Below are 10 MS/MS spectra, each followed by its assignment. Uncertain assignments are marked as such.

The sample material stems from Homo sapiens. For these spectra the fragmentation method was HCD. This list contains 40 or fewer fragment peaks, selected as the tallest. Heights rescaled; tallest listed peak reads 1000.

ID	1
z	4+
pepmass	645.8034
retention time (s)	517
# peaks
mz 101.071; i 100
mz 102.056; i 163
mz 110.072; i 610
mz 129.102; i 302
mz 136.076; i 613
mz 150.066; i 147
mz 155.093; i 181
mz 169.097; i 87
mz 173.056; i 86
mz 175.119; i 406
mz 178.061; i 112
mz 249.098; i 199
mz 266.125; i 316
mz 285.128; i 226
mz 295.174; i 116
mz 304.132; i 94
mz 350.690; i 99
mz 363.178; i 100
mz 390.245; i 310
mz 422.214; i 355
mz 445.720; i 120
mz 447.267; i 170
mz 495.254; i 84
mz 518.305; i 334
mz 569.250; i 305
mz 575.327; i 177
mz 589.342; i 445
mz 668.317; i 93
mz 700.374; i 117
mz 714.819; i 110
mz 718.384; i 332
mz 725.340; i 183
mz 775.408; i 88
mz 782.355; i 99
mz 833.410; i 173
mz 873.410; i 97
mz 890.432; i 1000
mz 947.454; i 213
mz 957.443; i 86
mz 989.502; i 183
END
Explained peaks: 175.12 y1 | 390.25 y3 | 518.31 y4 | 589.34 y5 | 295.17 y5(2+) | 718.38 y6 | 833.41 y7 | 890.43 y8 | 445.72 y8(2+) | 989.50 y9 | 495.25 y9(2+) | 266.13 b2 | 422.21 b4 | 714.82 b13(2+) | 700.37 y6-H2O | 350.69 y6-H2O(2+) | 873.41 y8-NH3 | 249.10 b2-NH3 | 173.06 internal GD | 101.07 imm Q | 102.06 imm E | 110.07 imm H | 136.08 imm Y
First choice: HQGVMVGMGQKDC[Carbamidomethyl]YVGDEAQSKR
Reliability: fairly confident
Not ruled out: none found

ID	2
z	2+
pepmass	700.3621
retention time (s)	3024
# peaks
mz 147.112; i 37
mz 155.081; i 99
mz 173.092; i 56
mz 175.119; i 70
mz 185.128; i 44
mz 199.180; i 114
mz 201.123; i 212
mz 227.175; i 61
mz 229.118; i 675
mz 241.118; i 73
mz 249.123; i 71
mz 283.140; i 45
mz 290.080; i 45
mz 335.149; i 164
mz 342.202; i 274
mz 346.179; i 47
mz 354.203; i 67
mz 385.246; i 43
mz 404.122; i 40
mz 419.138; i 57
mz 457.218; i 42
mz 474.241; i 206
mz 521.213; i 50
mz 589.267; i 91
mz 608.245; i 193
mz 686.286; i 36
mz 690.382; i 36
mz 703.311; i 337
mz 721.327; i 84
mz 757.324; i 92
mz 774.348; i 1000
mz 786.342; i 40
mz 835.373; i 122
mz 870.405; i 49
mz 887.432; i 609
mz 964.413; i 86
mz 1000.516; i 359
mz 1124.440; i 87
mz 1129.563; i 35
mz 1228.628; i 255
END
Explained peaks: 175.12 y1 | 346.18 y3 | 474.24 y4 | 589.27 y5 | 703.31 y6 | 774.35 y7 | 887.43 y8 | 1000.52 y9 | 1129.56 y10 | 1228.63 y11 | 457.22 y4-NH3 | 686.29 y6-NH3 | 757.32 y7-NH3 | 870.41 y8-NH3 | 185.13 internal IA | 199.18 internal II-CO | 201.12 internal VE-CO | 227.18 internal II | 229.12 internal VE | 342.20 internal VEI
First choice: [Carbamyl]-KVEIIANDQGNR
Reliability: fairly confident
Not ruled out: none found

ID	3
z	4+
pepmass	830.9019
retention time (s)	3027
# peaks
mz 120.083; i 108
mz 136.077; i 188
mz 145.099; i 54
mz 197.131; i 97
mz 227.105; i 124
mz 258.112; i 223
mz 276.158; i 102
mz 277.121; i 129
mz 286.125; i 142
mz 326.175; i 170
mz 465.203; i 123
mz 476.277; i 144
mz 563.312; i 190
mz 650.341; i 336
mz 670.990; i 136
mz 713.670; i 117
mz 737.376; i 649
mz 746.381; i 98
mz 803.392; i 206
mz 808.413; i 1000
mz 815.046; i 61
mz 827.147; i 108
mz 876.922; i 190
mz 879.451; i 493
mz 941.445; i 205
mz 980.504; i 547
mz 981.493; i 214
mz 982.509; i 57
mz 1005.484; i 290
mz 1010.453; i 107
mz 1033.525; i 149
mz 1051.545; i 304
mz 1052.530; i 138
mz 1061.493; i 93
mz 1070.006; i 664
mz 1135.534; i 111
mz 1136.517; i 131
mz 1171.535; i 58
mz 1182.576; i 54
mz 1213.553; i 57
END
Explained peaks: 276.16 y2 | 476.28 y4 | 563.31 y5 | 650.34 y6 | 737.38 y7 | 808.41 y8 | 879.45 y9 | 980.50 y10 | 1051.55 y11 | 1182.58 y12 | 1033.53 y11-H2O | 258.11 internal EQ | 277.12 internal FE | 120.08 imm F | 136.08 imm Y
First choice: RDIKEKLC[Carbamidomethyl]YVALDFEQEMATAASSSSLEK picked at isotope +1
Reliability: tentative
Not ruled out: RDIKEKLC[Carbamidomethyl]YVALDFEQ[Deamidated]EMATAASSSSLEK - doubtful
Either deamidation, or the instrument picked a heavier isotope.

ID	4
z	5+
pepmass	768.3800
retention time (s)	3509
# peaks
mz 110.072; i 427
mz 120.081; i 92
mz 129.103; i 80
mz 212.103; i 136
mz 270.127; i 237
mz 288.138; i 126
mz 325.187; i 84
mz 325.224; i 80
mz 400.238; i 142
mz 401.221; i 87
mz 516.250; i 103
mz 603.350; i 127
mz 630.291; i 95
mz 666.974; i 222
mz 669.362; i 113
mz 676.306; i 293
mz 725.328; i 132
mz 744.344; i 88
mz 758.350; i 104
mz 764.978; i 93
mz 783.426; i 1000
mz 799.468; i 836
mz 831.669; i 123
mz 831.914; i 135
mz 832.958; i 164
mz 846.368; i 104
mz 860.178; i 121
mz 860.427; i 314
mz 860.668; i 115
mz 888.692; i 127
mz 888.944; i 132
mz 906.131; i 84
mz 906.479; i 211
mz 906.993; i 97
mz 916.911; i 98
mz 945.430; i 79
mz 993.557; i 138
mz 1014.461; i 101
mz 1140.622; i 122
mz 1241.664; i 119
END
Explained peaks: 603.35 y5 | 799.47 y7 | 400.24 y7(2+) | 993.56 y9 | 1140.62 y10 | 1241.66 y11 | 783.43 y14(2+) | 832.96 y15(2+) | 906.48 y16(2+) | 669.36 y18(3+) | 860.43 y23(3+) | 906.13 y24(3+) | 516.25 b4 | 846.37 b8 | 630.29 b11(2+) | 744.34 b13(2+) | 916.91 b16(2+) | 945.43 b17(2+) | 676.31 b18(3+) | 725.33 b19(3+) | 758.35 b20(3+) | 764.98 precursor-NH3(5+) | 212.10 internal PN | 325.19 internal PNI | 110.07 imm H | 120.08 imm F
First choice: RMLDSGADYLHLDVMDGHFVPNITFGHPVVESLR
Reliability: fairly confident
Not ruled out: none found

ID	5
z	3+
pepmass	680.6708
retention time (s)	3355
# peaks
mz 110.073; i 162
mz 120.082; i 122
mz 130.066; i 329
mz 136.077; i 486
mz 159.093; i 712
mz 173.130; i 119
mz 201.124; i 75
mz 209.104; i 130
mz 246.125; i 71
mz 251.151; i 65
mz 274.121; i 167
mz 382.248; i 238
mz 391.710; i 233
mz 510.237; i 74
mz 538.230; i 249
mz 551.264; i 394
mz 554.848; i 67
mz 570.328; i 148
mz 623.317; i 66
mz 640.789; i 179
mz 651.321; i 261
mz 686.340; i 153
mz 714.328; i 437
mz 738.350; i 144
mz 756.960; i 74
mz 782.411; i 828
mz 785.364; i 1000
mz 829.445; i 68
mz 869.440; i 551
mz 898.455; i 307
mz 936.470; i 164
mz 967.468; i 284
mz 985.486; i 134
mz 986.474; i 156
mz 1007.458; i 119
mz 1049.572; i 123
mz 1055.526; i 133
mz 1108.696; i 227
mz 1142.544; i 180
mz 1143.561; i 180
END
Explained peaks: 382.25 y3 | 570.33 y5 | 782.41 y7 | 391.71 y7(2+) | 869.44 y8 | 1055.53 y9 | 1142.54 y10 | 209.10 b2 | 551.26 b6 | 714.33 b7 | 785.36 b8 | 898.46 b9 | 985.49 b10 | 967.47 b10-H2O | 173.13 internal IS-CO | 201.12 internal IS | 246.13 internal SW-CO | 251.15 internal HL | 274.12 internal SW | 538.23 internal PDSTH | 110.07 imm H | 136.08 imm Y | 159.09 imm W
First choice: AHDGGIYAISWSPDSTHLL
Reliability: confident
Not ruled out: none found

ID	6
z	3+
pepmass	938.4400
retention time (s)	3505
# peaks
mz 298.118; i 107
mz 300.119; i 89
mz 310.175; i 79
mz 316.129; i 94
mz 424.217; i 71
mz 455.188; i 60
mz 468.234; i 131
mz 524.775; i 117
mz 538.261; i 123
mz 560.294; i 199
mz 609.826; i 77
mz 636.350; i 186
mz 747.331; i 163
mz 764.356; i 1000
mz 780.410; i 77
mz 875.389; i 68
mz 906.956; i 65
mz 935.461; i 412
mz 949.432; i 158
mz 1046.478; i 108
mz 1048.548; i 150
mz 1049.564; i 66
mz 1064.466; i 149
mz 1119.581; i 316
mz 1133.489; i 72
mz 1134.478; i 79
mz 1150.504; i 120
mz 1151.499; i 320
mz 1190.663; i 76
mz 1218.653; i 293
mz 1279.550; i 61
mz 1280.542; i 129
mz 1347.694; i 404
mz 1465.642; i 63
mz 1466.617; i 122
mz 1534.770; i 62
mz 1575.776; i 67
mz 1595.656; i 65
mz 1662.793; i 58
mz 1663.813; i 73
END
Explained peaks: 310.18 y2 | 424.22 y3 | 538.26 y4 | 764.36 y6 | 949.43 y8 | 1150.50 y10 | 1279.55 y11 | 1465.64 y12 | 1534.77 b13 | 1663.81 b14 | 747.33 y6-NH3 | 875.39 y7-NH3 | 1133.49 y10-NH3 | 300.12 internal PSD | 455.19 internal PENN
First choice: [Acetyl]-VKGFYPSDIAVEWESNGQPENNYK
Reliability: fairly confident
Not ruled out: none found

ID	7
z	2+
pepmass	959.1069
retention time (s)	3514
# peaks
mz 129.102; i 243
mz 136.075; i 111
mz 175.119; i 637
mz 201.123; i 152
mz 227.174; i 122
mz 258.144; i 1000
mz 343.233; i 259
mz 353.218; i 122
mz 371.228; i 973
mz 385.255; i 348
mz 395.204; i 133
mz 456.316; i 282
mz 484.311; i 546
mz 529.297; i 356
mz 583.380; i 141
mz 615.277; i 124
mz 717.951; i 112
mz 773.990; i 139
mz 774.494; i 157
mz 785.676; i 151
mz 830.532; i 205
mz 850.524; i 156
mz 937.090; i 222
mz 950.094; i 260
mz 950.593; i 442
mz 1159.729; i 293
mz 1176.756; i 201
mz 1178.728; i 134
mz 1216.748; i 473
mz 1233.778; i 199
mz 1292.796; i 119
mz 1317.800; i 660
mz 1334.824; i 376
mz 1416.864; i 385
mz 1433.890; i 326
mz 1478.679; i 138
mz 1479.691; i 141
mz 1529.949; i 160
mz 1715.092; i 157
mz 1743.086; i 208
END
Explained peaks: 175.12 y1 | 385.26 y3 | 1176.76 y10 | 1233.78 y11 | 1334.82 y12 | 773.99 y14(2+) | 830.53 y15(2+) | 258.14 b3 | 371.23 b4 | 484.31 b5 | 583.38 b6 | 1433.89 b14 | 1743.09 b17 | 850.52 y7-NH3 | 1159.73 y10-NH3 | 1216.75 y11-NH3 | 1317.80 y12-NH3 | 1529.95 y14-NH3 | 353.22 b4-H2O | 1416.86 b14-NH3 | 343.23 a4 | 456.32 a5 | 1715.09 a17 | 950.09 precursor-H2O(2+) | 950.59 precursor-NH3(2+) | 201.12 internal VT | 227.17 internal LL | 774.49 y14(2+) isotope
First choice: SGLLLVTGPLVLNRVPLR
Reliability: confident
Not ruled out: none found

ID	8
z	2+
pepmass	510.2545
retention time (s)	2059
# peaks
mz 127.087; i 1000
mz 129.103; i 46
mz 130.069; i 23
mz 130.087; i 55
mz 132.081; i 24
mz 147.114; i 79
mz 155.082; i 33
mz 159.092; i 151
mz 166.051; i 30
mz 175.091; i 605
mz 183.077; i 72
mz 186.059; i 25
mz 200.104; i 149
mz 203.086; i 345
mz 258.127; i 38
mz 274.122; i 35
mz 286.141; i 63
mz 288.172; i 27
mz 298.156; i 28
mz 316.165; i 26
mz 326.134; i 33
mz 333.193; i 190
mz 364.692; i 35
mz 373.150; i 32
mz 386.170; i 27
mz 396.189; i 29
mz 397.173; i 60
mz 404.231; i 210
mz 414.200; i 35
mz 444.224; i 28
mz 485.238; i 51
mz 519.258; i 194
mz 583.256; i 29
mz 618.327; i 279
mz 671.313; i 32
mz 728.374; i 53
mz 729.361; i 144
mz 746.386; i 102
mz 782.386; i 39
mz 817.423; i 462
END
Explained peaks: 147.11 y1 | 333.19 y2 | 404.23 y3 | 519.26 y4 | 618.33 y5 | 746.39 y6 | 817.42 y7 | 203.09 b2 | 274.12 b3 | 129.10 y1-H2O | 130.09 y1-NH3 | 316.17 y2-NH3 | 728.37 y6-H2O | 729.36 y6-NH3 | 364.69 y6-H2O(2+) | 175.09 a2 | 200.10 internal AQ | 258.13 internal AW | 286.14 internal VDA | 373.15 internal DAW | 414.20 internal AQVD | 159.09 imm W
First choice: AMAQVDAWK
Reliability: confident
Not ruled out: none found

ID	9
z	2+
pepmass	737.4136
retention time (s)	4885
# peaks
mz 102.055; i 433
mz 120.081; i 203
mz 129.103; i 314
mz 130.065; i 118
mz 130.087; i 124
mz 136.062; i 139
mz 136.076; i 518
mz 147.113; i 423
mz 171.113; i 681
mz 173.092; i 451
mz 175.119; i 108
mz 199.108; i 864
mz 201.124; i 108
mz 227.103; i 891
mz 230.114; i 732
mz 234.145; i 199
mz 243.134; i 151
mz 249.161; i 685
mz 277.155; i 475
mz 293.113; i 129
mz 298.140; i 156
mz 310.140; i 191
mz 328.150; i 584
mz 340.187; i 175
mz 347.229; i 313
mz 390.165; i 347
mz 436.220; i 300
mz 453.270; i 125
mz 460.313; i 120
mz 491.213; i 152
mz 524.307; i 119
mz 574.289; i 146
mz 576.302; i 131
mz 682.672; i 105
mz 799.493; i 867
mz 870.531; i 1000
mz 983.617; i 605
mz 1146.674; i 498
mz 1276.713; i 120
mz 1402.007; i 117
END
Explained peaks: 147.11 y1 | 234.15 y2 | 347.23 y3 | 460.31 y4 | 799.49 y7 | 870.53 y8 | 983.62 y9 | 1146.67 y10 | 199.11 b2 | 328.15 b3 | 491.21 b4 | 129.10 y1-H2O | 130.09 y1-NH3 | 310.14 b3-H2O | 171.11 a2 | 201.12 internal LS | 227.10 internal PE | 243.13 internal EI | 249.16 internal YL-CO | 277.16 internal YL | 293.11 internal EY | 298.14 internal APE | 340.19 internal PEI | 390.17 internal PEY | 453.27 internal PEII | 574.29 internal PEYLA | 102.06 imm E | 136.08 imm Y
First choice: TPEYLAPEIILSK
Reliability: confident
Not ruled out: none found

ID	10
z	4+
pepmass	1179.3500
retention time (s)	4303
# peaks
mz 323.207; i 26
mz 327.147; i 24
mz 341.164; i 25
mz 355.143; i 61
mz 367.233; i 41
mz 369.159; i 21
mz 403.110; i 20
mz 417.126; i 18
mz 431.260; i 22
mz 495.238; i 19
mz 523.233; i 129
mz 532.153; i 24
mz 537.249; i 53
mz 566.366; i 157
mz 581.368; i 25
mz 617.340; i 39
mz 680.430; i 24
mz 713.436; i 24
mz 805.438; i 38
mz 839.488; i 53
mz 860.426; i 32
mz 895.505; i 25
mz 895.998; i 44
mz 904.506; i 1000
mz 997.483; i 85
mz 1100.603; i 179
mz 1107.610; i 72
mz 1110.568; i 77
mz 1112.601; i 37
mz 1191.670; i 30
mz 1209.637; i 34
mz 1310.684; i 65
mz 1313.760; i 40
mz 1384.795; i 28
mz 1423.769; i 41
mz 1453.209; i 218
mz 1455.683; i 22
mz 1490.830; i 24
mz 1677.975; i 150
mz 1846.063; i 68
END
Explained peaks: 431.26 y4 | 617.34 y5 | 860.43 y7 | 997.48 y8 | 1110.57 y9 | 1209.64 y10 | 1310.68 y11 | 1423.77 y12 | 805.44 y14(2+) | 904.51 y16(2+) | 895.51 y16-H2O(2+) | 896.00 y16-NH3(2+)
First choice: [Acetyl]-YVDGVEVHNAKTKPREEQYNSTYRVVSVLTVLHQDWLNGK
Reliability: fairly confident
Not ruled out: none found